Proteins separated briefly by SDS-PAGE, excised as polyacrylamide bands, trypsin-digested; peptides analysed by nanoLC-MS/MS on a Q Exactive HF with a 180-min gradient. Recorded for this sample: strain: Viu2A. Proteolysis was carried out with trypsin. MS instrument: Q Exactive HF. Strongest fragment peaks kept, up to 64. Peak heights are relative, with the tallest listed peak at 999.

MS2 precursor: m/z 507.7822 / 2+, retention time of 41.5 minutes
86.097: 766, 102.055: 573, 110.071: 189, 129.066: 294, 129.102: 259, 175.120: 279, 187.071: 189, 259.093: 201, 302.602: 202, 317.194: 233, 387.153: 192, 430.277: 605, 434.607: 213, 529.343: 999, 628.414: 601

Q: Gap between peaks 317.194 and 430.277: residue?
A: gap=113.083; residue=leucine or isoleucine (L/I); residue mass=113.084

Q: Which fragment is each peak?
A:
ion	m/z
y1	175.120
y3	317.194
y4	430.277
y5	529.343
y6	628.414
b2	129.066
b4	387.153
int GE	187.071
int EE	259.093
imm. L/I	86.097
imm. E	102.055

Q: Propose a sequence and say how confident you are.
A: AGEEVVLAAR
Confidence in the match: high

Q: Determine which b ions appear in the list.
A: b2 and b4.

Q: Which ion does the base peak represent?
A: Ion y5 is the peak at m/z 529.343: the last 5 residues (VLAAR), charge 1+.

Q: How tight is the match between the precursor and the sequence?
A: The calculated m/z is 507.7826, so the error is -0.7 ppm.